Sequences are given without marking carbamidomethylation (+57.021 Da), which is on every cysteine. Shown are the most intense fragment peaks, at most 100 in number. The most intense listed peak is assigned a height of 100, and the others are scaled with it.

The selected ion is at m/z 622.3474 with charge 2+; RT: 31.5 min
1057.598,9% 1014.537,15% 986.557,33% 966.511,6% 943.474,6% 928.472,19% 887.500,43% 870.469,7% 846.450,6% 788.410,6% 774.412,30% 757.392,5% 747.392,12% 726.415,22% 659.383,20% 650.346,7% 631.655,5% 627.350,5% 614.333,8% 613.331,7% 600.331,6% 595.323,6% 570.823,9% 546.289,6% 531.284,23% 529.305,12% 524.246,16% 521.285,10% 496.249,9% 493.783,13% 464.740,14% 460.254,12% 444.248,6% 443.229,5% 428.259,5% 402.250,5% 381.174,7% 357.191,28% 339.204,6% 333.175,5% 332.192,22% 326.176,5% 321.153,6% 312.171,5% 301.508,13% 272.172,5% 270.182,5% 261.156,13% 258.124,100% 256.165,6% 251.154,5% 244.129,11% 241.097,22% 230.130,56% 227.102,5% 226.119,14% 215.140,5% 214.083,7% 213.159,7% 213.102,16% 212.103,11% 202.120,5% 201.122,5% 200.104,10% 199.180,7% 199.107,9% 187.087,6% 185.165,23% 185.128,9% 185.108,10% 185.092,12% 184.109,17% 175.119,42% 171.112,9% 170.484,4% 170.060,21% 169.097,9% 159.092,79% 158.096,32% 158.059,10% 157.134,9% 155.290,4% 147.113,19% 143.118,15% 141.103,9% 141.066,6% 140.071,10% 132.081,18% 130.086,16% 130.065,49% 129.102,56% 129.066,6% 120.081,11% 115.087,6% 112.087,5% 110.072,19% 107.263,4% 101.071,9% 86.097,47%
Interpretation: WAVLDKAQANK
Probability: 99%
Mods: none; Formula: C56H90N16O16; Theoretical neutral mass: 1242.6721 Da; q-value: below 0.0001; Observed mass: 1242.680 Da; Order not shown by the fragments: none
Interpreted peaks: y1 at 147.113; y2 at 261.156; y3 at 332.192; y4 at 460.254; y5 at 531.284; y6 at 659.383; y7 at 774.412; y8 at 887.500; y8^2 at 444.248; y9 at 986.557; y9^2 at 493.783; y10 at 1057.598; y10^2 at 529.305; b2 at 258.124; b3 at 357.191; y1-H2O at 129.102; y1-NH3 at 130.086; y2-NH3 at 244.129; y4-NH3 at 443.229; y7-NH3 at 757.392; y8-NH3 at 870.469; b9-NH3 at 966.511; a2 at 230.130; precursor-H2O^2 at 613.331; int. AV-CO at 143.118; int. AV at 171.112; int. VL-CO at 185.165; int. AQ at 200.104; int. VL at 213.159; imm L/I at 86.097; imm Q at 101.071; imm W at 159.092

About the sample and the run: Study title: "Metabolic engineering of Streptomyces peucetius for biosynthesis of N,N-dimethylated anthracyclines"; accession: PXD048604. Source species: Streptomyces peucetius subsp. caesius. Protease used: trypsin. For these measurements the instrument was Q Exactive HF and fragmentation was done by HCD.